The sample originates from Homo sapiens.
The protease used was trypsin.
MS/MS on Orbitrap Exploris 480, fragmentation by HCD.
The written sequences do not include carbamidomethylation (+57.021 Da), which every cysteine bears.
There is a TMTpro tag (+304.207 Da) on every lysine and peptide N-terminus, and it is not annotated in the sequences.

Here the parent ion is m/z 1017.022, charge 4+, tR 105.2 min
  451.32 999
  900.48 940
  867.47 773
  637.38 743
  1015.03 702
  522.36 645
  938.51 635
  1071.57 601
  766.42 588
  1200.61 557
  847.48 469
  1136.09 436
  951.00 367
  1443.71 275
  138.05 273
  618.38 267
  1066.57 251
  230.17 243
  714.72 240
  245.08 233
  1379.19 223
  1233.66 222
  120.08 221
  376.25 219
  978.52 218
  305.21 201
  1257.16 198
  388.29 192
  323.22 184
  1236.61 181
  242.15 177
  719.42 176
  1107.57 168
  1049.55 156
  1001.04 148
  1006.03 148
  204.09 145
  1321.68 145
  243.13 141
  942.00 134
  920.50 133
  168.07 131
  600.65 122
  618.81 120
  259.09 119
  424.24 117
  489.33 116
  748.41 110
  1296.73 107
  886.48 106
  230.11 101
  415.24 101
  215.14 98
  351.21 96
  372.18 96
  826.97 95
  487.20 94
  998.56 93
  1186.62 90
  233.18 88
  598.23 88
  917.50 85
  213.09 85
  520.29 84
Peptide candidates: {"ALETQMEEMKTQLEELEDELQATEDAK": "99%"}
Modifications: only the fixed ones; Backbone bonds with an ion: 25 of 26; Protein: Myosin-11 (MYH11, P35749); Residues the ladder does not order: M9-K10
Peak identities: 451.32 is y1, 522.36 is y2, 637.38 is y3, 766.42 is y4, 867.47 is y5, 938.51 is y6, 1066.57 is y7, 376.25 is b1, 489.33 is b2, 618.38 is b3, 719.42 is b4, 847.48 is b5, 978.52 is b6, 1107.57 is b7, 1236.61 is b8, 900.48 is b10 2+, 951.00 is b11 2+, 1015.03 is b12 2+, 1071.57 is b13 2+, 1136.09 is b14 2+, 1200.61 is b15 2+, 1257.16 is b16 2+, 1321.68 is b17 2+, 1379.19 is b18 2+, 1443.71 is b19 2+, 748.41 is y4-H2O, 920.50 is y6-H2O, 1049.55 is y7-NH3, 942.00 is b11-H2O 2+, 1006.03 is b12-H2O 2+, 215.14 is internal-LE-CO, 230.11 is internal-TQ, 242.15 is internal-QL, 243.13 is internal-LE, 245.08 is internal-ED, 259.09 is internal-EE, 372.18 is internal-LEE, 487.20 is internal-ELED, 305.21 is tag ion